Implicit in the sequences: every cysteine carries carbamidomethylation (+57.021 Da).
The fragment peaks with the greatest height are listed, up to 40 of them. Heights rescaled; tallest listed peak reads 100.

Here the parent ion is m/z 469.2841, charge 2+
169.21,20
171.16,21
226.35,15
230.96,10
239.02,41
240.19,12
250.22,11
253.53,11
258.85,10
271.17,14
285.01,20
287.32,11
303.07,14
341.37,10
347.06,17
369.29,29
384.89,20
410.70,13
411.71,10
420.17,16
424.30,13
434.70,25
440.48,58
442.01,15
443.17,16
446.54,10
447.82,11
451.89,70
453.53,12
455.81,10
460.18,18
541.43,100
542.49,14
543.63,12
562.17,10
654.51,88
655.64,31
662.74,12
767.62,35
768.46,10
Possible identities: {"VALLTHGAR": "99%"}
PTMs: none; Monoisotopic mass: 936.5505 Da; Mass error: +3.4 ppm; Matched intensity: 42%; Bonds covered: 5 of 8; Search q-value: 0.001; Source protein: NlpC/P60 domain-containing protein (SLIV_14975, A0ABM5R148); Protein positions: 100-108; Organism: Streptomyces lividans; Stretches of unproven order: H6-R9
Matched peaks: 440.48: y4, 541.43: y5 +T, 654.51: y6 +L, 767.62: y7 +L, 420.17: y8^2 +A, 171.16: b2 +VA, 542.49: y5+i, 655.64: y6+i, 768.46: y7+i

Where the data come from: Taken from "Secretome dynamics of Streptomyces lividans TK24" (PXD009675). The sample is from Streptomyces lividans TK24. Recorded for this sample: strain: TK24; material: culture supernatant (secretome); medium: minimal medium; time: late-log exponential phase; method: in-solution digestion. Proteins were subjected to digestion with trypsin. Fragment ions were generated by CID. MS2 resolution: low (0.5 m/z tolerance).